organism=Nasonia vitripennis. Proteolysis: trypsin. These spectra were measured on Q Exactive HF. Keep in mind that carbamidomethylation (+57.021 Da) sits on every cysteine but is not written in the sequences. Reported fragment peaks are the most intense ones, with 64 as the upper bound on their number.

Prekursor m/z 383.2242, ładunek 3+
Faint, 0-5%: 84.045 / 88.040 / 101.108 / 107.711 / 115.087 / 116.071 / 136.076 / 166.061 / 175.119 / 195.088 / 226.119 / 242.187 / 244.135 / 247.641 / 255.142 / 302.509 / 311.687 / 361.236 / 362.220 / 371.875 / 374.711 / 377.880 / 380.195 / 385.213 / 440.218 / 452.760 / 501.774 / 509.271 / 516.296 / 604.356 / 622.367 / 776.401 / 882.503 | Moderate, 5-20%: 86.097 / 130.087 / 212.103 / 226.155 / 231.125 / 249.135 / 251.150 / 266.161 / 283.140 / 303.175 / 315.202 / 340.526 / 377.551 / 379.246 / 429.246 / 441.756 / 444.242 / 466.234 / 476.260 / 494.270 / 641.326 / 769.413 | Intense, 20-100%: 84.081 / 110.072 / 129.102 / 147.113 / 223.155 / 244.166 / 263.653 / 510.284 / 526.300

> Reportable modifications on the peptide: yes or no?
Nope.

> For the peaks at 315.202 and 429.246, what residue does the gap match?
The interval measures 114.044 and matches asparagine (N), residue mass 114.043.

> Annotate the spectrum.
84.08: imm(K-NH3), 86.10: imm(L/I), 88.04: imm(D), 101.11: a1, 110.07: imm(H), 129.10: y1-H2O, 130.09: y1-NH3, 147.11: y1, 212.10: internal PN, 223.16: internal HI-CO, 226.16: y2-H2O, 242.19: internal IK, 244.17: y2, 249.14: b2-NH3, 251.15: internal HI, 255.14: y5-NH3 2+, 263.65: y5 2+, 266.16: b2, 283.14: internal PNA, 303.18: b5-NH3 2+, 311.69: b5 2+, 315.20: y3, 340.53: y9 3+, 361.24: b3-H2O, 362.22: b3-NH3, 377.55: precursor-NH3 3+, 379.25: b3, 380.20: internal PNAP, 385.21: y7 2+, 429.25: y4, 441.76: y8 2+, 444.24: b8-NH3 2+, 494.27: internal HIKD, 501.77: y9-NH3 2+, 509.27: y5-NH3, 510.28: y9 2+, 526.30: y5, 604.36: b5-H2O, 622.37: b5, 641.33: y6, 882.50: y8

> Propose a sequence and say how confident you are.
KHIKDPNAPK, confident